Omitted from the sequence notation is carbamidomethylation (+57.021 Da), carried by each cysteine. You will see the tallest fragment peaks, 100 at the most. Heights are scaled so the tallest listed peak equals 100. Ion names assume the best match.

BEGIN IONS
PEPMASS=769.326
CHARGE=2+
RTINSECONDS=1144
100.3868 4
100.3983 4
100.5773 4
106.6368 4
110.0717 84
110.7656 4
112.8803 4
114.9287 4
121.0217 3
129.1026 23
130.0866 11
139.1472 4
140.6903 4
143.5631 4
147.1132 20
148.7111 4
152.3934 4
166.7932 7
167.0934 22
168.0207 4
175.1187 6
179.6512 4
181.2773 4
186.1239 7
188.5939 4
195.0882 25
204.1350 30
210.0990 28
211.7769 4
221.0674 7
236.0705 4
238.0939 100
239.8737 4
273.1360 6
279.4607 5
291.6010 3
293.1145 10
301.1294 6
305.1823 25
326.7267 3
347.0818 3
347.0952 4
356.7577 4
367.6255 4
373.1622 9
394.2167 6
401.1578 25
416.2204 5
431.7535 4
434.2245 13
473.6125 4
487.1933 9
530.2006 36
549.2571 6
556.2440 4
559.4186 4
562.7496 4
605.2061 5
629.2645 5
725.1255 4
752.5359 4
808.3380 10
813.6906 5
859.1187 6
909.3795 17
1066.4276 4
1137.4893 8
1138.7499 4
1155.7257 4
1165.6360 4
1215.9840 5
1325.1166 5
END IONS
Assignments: immonium H (110.0717), y1-H2O (129.1026), y1-NH3 (130.0866), y1 (147.1132), y2-H2O (186.1239), y2 (204.1350), a2 (210.0990), b2 (238.0939), int HY-CO (273.1360), int YE (293.1145), int HY (301.1294), y3 (305.1823), a3 (373.1622), b3 (401.1578), y4-H2O (416.2204), y4 (434.2245), b4 (530.2006), y5 (549.2571), b5 (629.2645), y8 (808.3380), y9 (909.3795), y11 (1137.4893)
Peptide matches:
- [Carbamyl]-GHYEVTGSDDETGK (almost certain)
Modifications: carbamylation on the N-terminus
Formula: C62H92N18O28
Source protein: Neuroblast differentiation-associated protein AHNAK (AHNAK, Q09666)
Taxon: Homo sapiens
Stretches of unproven order: G1-H2, G7-D9

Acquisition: Sample organism: Homo sapiens. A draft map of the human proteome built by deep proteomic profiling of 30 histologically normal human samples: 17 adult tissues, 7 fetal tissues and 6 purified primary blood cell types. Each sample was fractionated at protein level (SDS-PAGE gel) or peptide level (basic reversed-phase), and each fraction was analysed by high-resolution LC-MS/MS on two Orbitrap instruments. Sample conditions: clinical group: histologically normal; time: adult; material: monocytes; extract: basic reversed-phase peptide fractionation; method: basic reversed-phase fractionation, LTQ Orbitrap Velos; fraction: 02. Cleaved with trypsin. The peptide ions were fragmented by HCD.